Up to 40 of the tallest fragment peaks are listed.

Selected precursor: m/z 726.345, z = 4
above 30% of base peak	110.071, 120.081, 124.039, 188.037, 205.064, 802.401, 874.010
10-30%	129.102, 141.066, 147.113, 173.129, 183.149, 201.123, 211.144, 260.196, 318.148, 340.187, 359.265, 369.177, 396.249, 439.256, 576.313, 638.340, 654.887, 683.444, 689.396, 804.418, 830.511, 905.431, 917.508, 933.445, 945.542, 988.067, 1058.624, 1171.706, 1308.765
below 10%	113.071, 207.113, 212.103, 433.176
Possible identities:
* ISFQDFFAHPWVDLEHMPSGESLGR | toss-up, 60%
Fragment assignments: 802.40 y(8) | 933.45 y(9) | 905.43 y(16)²⁺ | 201.12 b(2) | 173.13 a(2) | 110.07 immonium H | 120.08 immonium F
Probable second peptide in the scan: GM[Oxidation]LDPLEVHLLDFPNIVIK [z=3] - 147.11 y(1) | 205.06 b(2) | 260.20 y(2) | 318.15 b(3) | 359.27 y(3) | 433.18 b(4) | 683.44 y(6) | 830.51 y(7) | 945.54 y(8) | 1058.62 y(9) | 1171.71 y(10) | 1308.77 y(11)

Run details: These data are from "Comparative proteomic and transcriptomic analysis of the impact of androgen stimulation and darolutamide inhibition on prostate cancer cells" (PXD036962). Organism(s): Homo sapiens. The sample: strain: VCaP; material: prostate cancer cell line. Digestion enzyme: trypsin. The fragmentation method was HCD, and the measurements were made on Q Exactive Plus.